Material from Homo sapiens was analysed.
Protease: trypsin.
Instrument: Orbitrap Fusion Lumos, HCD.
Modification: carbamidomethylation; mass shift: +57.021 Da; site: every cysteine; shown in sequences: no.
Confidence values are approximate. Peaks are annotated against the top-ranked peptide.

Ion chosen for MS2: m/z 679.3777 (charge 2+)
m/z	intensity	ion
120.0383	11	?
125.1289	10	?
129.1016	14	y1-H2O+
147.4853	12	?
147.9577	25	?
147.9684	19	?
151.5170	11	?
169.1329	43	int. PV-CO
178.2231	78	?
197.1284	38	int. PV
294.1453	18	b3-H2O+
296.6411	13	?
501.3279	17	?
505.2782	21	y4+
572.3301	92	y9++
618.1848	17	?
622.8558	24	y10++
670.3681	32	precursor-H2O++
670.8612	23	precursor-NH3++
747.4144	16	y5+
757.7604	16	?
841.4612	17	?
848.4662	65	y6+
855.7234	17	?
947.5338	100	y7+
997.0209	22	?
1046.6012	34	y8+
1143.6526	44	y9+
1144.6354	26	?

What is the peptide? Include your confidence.
(ac)-ATPVVTK(gg)TAWK (confident)

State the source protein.
Katanin p80 WD40 repeat-containing subunit B1 (KATNB1, Q9BVA0), residues 2 to 12.

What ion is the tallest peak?
At m/z 947.5338: y7+, corresponding to the last 7 residues (VTKTAWK), charge 1+.